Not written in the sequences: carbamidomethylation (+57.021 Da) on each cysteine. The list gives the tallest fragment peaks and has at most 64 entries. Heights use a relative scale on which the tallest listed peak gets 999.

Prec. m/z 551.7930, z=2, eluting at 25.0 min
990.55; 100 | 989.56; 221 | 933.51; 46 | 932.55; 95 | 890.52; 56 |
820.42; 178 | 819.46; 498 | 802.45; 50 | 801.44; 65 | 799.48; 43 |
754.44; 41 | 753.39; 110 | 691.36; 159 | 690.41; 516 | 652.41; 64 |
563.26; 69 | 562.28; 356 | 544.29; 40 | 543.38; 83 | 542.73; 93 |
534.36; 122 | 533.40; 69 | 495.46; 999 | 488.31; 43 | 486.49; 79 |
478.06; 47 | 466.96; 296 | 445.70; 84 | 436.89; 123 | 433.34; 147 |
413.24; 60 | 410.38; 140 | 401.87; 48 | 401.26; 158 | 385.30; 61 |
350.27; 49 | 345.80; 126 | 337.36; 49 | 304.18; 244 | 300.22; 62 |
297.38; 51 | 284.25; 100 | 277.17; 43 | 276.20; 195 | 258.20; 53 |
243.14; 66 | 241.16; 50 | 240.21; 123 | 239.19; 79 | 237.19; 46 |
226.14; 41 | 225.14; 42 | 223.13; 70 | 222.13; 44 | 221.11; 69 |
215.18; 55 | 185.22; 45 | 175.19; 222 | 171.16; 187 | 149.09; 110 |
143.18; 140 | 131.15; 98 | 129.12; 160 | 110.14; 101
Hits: {"LGLEKEEER": "99%"}
Molecular formula: C46H79N13O18; Calculated monoisotopic mass: 1101.5666 Da; Intensity explained: 67%; Neutral mass: 1101.571 Da; Residues the ladder does not order: none
Marked peaks:
a2 143.18
b2 171.16
y1 175.19
b3 284.25
y2 304.18
y5++ 345.80
a4 385.30
y6-H2O++ 401.26
y6++ 410.38
b4 413.24
y3 433.34
y7++ 466.96
y8++ 495.46
p-H2O++ 542.73
y4 562.28
y4 M+1 563.26
b6-H2O 652.41
y5 690.41
y5 M+1 691.36
b7 799.48
y6-H2O 801.44
y6 819.46
y6 M+1 820.42
y7 932.55
y7 M+1 933.51
y8 989.56
y8 M+1 990.55

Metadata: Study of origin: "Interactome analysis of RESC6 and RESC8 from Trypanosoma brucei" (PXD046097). In terms of species, the sample is from Trypanosoma brucei. Recorded for this sample: strain: procyclic form 29-13; material: mitochondrial extract; extract: streptavidin pulldown of biotinylated proteins; genotype: RESC6-TurboID, RESC14 RNAi. Protease: trypsin. Setup: Orbitrap Fusion Lumos, HCD. Fragment masses are of low resolution, good to about 0.5 m/z.